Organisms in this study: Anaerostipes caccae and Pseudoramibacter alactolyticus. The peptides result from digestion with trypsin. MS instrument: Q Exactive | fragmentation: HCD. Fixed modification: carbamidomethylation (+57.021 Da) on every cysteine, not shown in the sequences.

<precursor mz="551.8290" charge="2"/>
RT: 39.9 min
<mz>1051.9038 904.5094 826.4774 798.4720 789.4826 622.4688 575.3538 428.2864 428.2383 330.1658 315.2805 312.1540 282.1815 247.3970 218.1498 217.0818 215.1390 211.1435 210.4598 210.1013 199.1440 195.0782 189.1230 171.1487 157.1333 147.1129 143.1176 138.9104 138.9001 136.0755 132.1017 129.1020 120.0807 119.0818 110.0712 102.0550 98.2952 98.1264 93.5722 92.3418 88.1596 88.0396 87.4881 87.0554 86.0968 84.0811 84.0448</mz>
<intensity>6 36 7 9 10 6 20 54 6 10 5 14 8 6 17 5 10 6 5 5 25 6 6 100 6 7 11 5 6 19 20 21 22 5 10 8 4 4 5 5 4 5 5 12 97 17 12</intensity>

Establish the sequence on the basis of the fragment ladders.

Precursor record: m/z 551.8290 | charge 2+ | neutral mass 1101.643 Da.

With water plus a proton (19.018) as the starting point, the y ladder from the C-terminus reads:
y1 147.1129: +128.0951 = K
y2 218.1498: +71.0369 = A
y4 428.2864: +210.1366 = a gap, perhaps L/I + P
y5 575.3538: +147.0674 = F
y7 789.4826: +214.1288 = a gap, perhaps L/I + T
y8 904.5094: +115.0268 = D
What is left from the last y ion to MH+: 198.14 = a gap consistent with V + V

Reading, N- to C-terminus: <gap 198.14>D<gap 214.1288>F<gap 210.1366>AK (unresolved stretches are given as masses).

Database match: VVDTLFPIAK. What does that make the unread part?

The gap of 198.14 is VV, calculated 198.137.
The gap of 214.1288 is TL, calculated 214.132.
The gap of 210.1366 is PI, calculated 210.137.
The whole peptide comes to 1101.643 Da, against 1101.643 measured.

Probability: 0.99
Identified fragments: 84.0811: K-17 immonium, 86.0968: L/I immonium, 88.0396: D immonium, 120.0807: F immonium, 129.1020: y1-18, 147.1129: y1, 171.1487: a2, 199.1440: b2, 211.1435: int. PI, 215.1390: int. TL, 217.0818: int. DT, 218.1498: y2, 282.1815: int. PIA, 312.1540: int. DTL-18, 330.1658: int. DTL, 428.2864: y4, 575.3538: y5, 789.4826: y7, 904.5094: y8